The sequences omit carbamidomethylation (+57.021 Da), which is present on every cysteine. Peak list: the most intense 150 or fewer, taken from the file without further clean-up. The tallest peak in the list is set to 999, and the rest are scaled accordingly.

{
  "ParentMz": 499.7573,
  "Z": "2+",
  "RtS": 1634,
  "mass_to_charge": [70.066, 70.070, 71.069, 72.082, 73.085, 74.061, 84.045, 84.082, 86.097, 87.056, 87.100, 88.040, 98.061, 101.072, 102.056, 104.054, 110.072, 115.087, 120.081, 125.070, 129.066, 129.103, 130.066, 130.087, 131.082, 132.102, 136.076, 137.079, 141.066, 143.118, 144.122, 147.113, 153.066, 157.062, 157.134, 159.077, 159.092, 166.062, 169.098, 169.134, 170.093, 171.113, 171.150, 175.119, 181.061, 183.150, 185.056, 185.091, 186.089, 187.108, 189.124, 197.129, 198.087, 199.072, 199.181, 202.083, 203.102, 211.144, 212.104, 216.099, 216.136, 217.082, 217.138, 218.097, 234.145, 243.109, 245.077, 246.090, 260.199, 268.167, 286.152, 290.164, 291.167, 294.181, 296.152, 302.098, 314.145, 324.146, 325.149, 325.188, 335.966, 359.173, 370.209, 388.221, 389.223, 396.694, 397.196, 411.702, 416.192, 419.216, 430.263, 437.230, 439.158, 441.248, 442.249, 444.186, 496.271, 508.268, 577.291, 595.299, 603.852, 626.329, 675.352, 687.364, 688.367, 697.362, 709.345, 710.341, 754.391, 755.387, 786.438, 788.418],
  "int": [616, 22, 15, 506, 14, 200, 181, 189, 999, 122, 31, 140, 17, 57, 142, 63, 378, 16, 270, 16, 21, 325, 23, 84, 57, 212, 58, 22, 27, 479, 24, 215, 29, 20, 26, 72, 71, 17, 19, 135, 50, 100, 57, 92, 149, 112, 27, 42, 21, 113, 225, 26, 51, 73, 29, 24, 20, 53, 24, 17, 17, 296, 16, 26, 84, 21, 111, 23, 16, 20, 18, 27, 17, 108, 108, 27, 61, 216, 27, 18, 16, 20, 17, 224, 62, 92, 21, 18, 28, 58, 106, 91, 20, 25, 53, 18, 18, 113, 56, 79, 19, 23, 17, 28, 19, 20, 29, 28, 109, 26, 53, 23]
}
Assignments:
m/z 74.061: T immonium
m/z 86.097: L/I immonium
m/z 87.056: N immonium
m/z 87.100: L/I immonium 13C
m/z 110.072: H immonium
m/z 132.102: y1+
m/z 159.092: W immonium
m/z 171.113: y2-H2O+
m/z 189.124: y2+
m/z 296.152: a2+
m/z 324.146: b2+
m/z 325.149: b2+ 13C
m/z 396.694: b7-H2O++
m/z 397.196: b7-H2O++ 13C
m/z 419.216: b3-H2O+
m/z 437.230: b3+
m/z 508.268: b4+
m/z 577.291: b5-H2O+
m/z 595.299: b5+
m/z 709.345: b6+
Possible identities:
1) HWIASNTGI (confidence 0.99)
Mods: none
Calculated mass: 997.4981 Da
Precursor mass error: +1.9 ppm
Matched intensity: 32%
Bond coverage: 7 of 8
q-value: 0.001
Source protein: Transmembrane protease serine 11E (Tmprss11e, Q5S248)
Species: Mus musculus

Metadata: Origin (species): Mus musculus. The study asks how glucose availability shapes the cargo of extracellular vesicles released by gastric cancer cells. GAN-KP mouse gastric cancer cells were cultured in normal glucose, high glucose or long-term high glucose (a model of chronic diabetes), and EVs from the conditioned media were profiled by proteomics and transcriptomics. EVs isolated from conditioned media of GAN-KP cells; proteins analysed by LC-MS/MS on a Q Exactive and searched against SwissProt Mus musculus. Sample details: strain: GAN-KP gastric cancer cells; material: extracellular vesicles from conditioned medium. The protease used was trypsin. Measurements were performed with Q Exactive as the instrument.